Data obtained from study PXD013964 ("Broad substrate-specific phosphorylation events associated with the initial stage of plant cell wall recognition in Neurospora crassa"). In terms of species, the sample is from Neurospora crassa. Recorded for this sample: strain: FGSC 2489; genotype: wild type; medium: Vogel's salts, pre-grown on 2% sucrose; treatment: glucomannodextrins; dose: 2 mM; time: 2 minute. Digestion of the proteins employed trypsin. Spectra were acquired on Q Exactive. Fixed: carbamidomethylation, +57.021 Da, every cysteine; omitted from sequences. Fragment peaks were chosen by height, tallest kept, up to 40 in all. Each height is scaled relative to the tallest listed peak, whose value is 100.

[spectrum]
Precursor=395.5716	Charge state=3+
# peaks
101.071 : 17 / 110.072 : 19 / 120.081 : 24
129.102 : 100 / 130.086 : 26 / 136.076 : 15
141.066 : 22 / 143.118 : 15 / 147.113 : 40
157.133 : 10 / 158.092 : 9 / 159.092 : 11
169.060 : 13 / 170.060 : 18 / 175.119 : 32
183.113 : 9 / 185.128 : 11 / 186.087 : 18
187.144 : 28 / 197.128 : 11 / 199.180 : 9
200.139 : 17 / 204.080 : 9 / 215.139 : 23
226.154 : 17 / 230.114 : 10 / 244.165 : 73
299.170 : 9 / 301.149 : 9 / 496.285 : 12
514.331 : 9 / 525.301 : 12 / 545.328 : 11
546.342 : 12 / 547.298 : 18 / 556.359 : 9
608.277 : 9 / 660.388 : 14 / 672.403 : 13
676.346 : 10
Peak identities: 147.113 = y1, 244.165 = y2, 514.331 = y5, 672.403 = y7, 186.087 = b2, 129.102 = y1-H2O, 130.086 = y1-NH3, 226.154 = y2-H2O, 169.060 = b2-NH3, 158.092 = a2, 230.114 = int. SAA, 301.149 = int. SAAA
Possible sequences: {"ANTLLSAAAKPK": 0.90}
Modified residues: none
Chemical formula: C52H93N15O16
Cleavages seen: 5 of 11
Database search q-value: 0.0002
Organism: Neurospora crassa
Measured neutral mass: 1183.693 Da
Residues whose order the peaks leave open: A1-N2, T3-L5, S6-A7, A8-K10